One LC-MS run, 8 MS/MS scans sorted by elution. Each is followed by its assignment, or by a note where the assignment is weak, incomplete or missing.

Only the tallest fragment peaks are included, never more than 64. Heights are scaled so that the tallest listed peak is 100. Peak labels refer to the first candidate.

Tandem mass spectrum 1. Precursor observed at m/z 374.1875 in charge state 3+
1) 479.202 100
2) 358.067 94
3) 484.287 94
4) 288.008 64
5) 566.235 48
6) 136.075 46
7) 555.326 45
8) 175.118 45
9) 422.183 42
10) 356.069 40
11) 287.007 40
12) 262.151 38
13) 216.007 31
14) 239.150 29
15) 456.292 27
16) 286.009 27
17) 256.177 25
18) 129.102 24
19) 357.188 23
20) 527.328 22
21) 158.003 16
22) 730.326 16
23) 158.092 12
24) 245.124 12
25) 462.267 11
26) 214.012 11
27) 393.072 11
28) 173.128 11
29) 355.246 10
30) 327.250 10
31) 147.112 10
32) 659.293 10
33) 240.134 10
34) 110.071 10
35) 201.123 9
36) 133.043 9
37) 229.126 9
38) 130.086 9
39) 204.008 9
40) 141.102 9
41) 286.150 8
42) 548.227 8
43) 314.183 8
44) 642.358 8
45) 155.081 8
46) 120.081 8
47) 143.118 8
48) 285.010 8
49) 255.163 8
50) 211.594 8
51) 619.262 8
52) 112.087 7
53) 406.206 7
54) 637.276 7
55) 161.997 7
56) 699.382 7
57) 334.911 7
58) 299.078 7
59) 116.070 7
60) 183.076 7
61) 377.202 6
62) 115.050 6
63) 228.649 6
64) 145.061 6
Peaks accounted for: 175.118 = y1, 262.151 = y2, 422.183 = y3, 211.594 = y3²⁺, 479.202 = y4, 566.235 = y5, 637.276 = y6, 256.177 = b2, 355.246 = b3, 484.287 = b4, 555.326 = b5, 642.358 = b6, 699.382 = b7, 158.092 = y1-NH3, 245.124 = y2-NH3, 548.227 = y5-H2O, 619.262 = y6-H2O, 239.150 = b2-NH3, 120.081 = b2-NH3²⁺, 327.250 = a3, 456.292 = a4, 527.328 = a5, 145.061 = int SG, 112.087 = imm R-NH3, 133.043 = imm C(cam)
Assignment: VRVEASGC(cam)SR - near certain

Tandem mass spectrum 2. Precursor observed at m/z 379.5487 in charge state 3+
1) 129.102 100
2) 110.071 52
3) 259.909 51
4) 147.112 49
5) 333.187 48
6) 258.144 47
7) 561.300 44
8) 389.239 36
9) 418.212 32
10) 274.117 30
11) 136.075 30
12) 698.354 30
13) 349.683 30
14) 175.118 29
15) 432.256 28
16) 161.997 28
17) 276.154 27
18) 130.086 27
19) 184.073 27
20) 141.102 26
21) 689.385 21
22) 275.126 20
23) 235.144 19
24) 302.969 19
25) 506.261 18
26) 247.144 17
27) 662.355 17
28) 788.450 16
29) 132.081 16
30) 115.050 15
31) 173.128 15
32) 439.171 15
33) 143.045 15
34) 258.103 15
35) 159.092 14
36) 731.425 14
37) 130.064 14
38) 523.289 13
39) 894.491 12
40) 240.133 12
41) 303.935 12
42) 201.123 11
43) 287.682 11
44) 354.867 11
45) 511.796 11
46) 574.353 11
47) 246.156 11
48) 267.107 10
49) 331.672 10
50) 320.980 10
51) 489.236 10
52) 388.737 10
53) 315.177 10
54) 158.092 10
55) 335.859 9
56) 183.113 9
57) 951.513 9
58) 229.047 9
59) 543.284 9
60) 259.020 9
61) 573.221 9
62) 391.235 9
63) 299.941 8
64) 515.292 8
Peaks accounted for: 147.112 = y1, 276.154 = y2, 389.239 = y3, 391.235 = b3, 506.261 = b4, 129.102 = y1-H2O, 130.086 = y1-NH3, 258.144 = y2-H2O, 489.236 = b4-NH3, 136.075 = imm Y
Assignment: KYVDK(gg)LEK - near certain
Probably co-isolated: DWHHEVSAR/3 at m/z 379.51, with 175.118 = y1, 246.156 = y2, 333.187 = y3, 432.256 = y4, 439.171 = b3, 561.300 = y5, 698.354 = y6

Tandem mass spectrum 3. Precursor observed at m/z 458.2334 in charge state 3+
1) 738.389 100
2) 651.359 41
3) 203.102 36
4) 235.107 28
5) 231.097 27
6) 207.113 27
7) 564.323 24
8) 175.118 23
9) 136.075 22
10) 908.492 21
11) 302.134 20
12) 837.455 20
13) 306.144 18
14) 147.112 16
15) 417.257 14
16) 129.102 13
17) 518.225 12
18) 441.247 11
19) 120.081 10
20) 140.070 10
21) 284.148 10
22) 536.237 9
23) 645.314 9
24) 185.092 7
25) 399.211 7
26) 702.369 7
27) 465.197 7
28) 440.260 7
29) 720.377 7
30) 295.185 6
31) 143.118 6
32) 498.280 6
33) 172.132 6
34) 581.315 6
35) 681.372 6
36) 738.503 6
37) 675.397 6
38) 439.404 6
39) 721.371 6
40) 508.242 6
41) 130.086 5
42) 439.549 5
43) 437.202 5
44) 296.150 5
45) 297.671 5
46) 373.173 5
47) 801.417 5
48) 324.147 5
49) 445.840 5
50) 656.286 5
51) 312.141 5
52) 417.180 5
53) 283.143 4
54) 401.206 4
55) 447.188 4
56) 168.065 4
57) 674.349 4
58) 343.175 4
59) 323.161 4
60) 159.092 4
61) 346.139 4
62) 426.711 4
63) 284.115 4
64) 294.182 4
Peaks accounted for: 175.118 = y1, 417.257 = y2, 564.323 = y3, 651.359 = y4, 738.389 = y5, 837.455 = y6, 908.492 = y7, 231.097 = b2, 302.134 = b3, 465.197 = b4, 536.237 = b5, 720.377 = y5-H2O, 447.188 = b4-H2O, 518.225 = b5-H2O, 203.102 = a2, 437.202 = a4, 508.242 = a5, 207.113 = int AY-CO, 235.107 = int AY, 306.144 = int AYA, 120.081 = imm F, 136.075 = imm Y
Assignment: TEAYAVSSFK(gg)R - near certain

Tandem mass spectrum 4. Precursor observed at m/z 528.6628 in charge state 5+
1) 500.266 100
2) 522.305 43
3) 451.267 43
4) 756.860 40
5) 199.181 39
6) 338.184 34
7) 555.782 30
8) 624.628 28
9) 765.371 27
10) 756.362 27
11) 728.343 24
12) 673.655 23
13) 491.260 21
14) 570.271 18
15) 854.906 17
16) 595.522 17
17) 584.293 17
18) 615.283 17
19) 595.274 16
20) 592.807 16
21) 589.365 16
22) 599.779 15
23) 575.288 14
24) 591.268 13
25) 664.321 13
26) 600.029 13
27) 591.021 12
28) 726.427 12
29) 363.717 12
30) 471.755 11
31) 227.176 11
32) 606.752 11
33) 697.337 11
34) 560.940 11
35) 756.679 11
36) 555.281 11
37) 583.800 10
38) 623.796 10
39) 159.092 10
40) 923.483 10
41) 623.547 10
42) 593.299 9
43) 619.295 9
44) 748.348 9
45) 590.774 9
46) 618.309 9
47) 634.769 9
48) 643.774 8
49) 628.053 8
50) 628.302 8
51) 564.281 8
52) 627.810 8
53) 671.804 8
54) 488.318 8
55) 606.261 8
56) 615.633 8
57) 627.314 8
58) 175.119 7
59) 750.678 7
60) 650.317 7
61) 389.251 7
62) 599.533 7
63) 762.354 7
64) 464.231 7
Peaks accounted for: 389.251 = y3, 488.318 = y4, 589.365 = y5, 726.427 = y6, 363.717 = y6²⁺, 471.755 = y8²⁺, 500.266 = y9²⁺, 592.807 = y11²⁺, 650.317 = y12²⁺, 762.354 = y20³⁺, 227.176 = b2, 923.483 = b7, 583.800 = b9²⁺, 627.314 = b10²⁺, 728.343 = b12²⁺, 756.860 = b13²⁺, 491.260 = y9-H2O²⁺, 555.782 = y10-NH3²⁺, 584.293 = y11-NH3²⁺, 575.288 = b9-NH3²⁺, 618.309 = b10-H2O²⁺, 748.348 = b13-NH3²⁺, 199.181 = a2, 338.184 = int HTV, 159.092 = imm W
Assignment: LIQFHFHWGSSDGQGSEHTVNKK - near certain

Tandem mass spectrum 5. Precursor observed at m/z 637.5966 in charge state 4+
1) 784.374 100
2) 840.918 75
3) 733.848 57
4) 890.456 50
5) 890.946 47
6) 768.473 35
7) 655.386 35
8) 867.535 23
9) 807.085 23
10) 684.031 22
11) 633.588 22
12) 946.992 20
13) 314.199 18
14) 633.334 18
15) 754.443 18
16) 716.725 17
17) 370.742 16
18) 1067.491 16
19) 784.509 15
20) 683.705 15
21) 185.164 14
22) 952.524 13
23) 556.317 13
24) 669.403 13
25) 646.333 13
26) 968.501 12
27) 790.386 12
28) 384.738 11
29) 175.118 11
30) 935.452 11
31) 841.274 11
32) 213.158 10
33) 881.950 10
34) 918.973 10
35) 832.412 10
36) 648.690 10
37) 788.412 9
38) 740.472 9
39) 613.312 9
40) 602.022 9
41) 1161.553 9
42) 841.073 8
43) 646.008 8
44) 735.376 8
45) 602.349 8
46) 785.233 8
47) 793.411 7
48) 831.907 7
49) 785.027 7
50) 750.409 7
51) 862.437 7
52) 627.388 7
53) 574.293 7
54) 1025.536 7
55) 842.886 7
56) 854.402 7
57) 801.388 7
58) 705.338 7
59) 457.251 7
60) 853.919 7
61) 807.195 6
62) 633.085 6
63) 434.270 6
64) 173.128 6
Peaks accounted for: 840.918 = y15²⁺, 946.992 = y17²⁺, 457.251 = b4, 556.317 = b5, 655.386 = b6, 754.443 = b7, 867.535 = b8, 434.270 = b8²⁺, 801.388 = y8-NH3, 831.907 = y15-H2O²⁺, 832.412 = y15-NH3²⁺, 627.388 = a6, 633.085 = precursor-H2O⁴⁺, 633.334 = precursor-NH3⁴⁺, 633.588 = precursor-NH3⁴⁺ M+1
Assignment: DGRKVVVLMDLEVM(ox)KSAEDVGLK - toss-up / DGRKVVVLM(ox)DLEVMKSAEDVGLK - long shot

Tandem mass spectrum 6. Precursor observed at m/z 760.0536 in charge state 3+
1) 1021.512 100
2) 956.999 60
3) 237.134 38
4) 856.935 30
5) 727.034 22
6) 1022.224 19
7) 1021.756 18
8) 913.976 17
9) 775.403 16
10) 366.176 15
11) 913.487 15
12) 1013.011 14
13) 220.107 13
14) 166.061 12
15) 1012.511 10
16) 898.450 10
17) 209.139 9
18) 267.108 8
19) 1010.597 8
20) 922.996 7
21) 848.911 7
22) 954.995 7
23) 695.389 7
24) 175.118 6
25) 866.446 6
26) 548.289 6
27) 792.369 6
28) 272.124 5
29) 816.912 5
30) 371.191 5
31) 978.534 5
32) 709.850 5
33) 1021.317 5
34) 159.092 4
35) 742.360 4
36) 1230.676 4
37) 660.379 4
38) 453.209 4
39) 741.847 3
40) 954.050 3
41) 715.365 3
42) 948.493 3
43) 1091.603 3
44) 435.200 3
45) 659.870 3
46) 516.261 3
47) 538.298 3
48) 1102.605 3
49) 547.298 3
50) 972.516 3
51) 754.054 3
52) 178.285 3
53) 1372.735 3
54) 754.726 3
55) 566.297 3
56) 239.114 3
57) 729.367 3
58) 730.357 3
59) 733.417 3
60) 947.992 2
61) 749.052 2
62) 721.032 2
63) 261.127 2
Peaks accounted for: 175.118 = y1, 659.870 = y12²⁺, 695.389 = y13²⁺, 775.403 = y14²⁺, 856.935 = y15²⁺, 956.999 = y17²⁺, 1021.512 = y18²⁺, 727.034 = y19³⁺, 237.134 = b2, 366.176 = b3, 453.209 = b4, 566.297 = b5, 1102.605 = y9-NH3, 1230.676 = y11-NH3, 1372.735 = y13-NH3, 947.992 = y17-H2O²⁺, 1012.511 = y18-H2O²⁺, 435.200 = b4-H2O, 209.139 = a2, 538.298 = a5, 754.054 = precursor-H2O³⁺, 239.114 = int HE-CO, 267.108 = int HE, 159.092 = imm W, 948.493 = y17-H2O²⁺ M+1, 1013.011 = y18-H2O²⁺ M+1
Assignment: VHESLYC(cam)AAGAWALALAYRR - very likely

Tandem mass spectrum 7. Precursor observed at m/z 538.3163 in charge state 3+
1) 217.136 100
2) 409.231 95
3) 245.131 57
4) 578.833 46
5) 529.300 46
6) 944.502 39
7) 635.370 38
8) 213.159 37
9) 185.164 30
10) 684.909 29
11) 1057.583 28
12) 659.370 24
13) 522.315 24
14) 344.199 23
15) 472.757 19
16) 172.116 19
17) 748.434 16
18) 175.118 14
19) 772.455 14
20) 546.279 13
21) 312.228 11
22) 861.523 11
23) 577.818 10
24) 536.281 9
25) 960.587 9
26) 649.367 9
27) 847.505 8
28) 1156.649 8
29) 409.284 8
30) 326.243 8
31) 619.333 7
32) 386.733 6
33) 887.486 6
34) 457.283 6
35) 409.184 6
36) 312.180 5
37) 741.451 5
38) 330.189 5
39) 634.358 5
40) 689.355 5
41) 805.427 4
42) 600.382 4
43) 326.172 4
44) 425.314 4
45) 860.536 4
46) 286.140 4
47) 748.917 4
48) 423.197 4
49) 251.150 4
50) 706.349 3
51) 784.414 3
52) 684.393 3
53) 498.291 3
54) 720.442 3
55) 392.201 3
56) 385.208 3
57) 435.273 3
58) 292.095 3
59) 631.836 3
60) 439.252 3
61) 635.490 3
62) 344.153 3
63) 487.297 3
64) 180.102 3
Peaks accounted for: 175.118 = y1, 312.180 = y2, 409.231 = y3, 522.315 = y4, 659.370 = y5, 330.189 = y5²⁺, 772.455 = y6, 386.733 = y6²⁺, 887.486 = y7, 944.502 = y8, 472.757 = y8²⁺, 1057.583 = y9, 529.300 = y9²⁺, 1156.649 = y10, 578.833 = y10²⁺, 635.370 = y11²⁺, 684.909 = y12²⁺, 741.451 = y13²⁺, 245.131 = b2, 344.199 = b3, 457.283 = b4, 392.201 = y3-NH3, 217.136 = a2, 185.164 = int LV-CO, 213.159 = int LV, 251.150 = int LH, 286.140 = int LGD, 312.228 = int VLV, 326.243 = int LVL, 385.208 = int VLGD, 423.197 = int GDLH, 425.314 = int LVLV
Assignment: MLVLVLGDLHIPHR - near certain

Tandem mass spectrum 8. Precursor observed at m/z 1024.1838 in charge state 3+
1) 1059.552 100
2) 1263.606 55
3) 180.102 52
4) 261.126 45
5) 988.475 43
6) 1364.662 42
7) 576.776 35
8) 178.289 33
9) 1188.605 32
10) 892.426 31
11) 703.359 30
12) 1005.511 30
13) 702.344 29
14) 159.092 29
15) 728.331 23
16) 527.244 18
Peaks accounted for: 702.344 = y6, 1059.552 = y9, 1263.606 = y11, 1364.662 = y12, 261.126 = b2, 527.244 = y4-NH3
Assignment: IM(ox)PFTSSC(cam)LVIGSLALTGM(ox)PFLTGFYSK - toss-up

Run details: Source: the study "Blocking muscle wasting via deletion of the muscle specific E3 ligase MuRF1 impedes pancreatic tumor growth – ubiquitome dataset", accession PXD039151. The sample material stems from Mus musculus. The study asks whether the muscle-specific E3 ubiquitin ligase MuRF1 is required for muscle wasting caused by pancreatic cancer. Wild-type and MuRF1 knockout mice received orthotopic KPC pancreatic tumor cells or saline (sham), and tibialis anterior muscles were collected over tumor progression. This dataset covers the ubiquitinome, measured on pooled muscle samples per group. Conditions of this sample: material: tibialis anterior muscle (pooled); extract: diGly (K-ε-GG) ubiquitin remnant peptide enrichment. The proteins were cleaved with trypsin. Instrument = Orbitrap Fusion Lumos; fragmentation = HCD.